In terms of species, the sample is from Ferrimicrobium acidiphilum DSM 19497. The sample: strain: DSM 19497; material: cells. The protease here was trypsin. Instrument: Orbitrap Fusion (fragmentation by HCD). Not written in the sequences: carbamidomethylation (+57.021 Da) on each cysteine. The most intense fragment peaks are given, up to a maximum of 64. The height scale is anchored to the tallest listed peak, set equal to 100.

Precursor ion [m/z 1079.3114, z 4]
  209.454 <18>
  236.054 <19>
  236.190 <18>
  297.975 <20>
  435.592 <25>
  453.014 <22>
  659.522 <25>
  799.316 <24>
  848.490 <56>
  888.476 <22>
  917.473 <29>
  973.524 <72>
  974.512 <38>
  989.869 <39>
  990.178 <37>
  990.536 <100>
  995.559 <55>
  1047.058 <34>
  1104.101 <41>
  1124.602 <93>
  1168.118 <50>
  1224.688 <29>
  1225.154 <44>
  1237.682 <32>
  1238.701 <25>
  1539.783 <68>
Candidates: {"VDRPDARPGEVLDEILGLFIELGADEEQIEFPVIYASAK": "60%", "none of these": "40%"}
Peak labels: y10 = 1124.60, b18^2+ = 973.52, y8 = 848.49, y9 = 995.56, b21^2+ = 1168.12, b19^2+ = 1047.06, y11 = 1237.68, b16^2+ = 888.48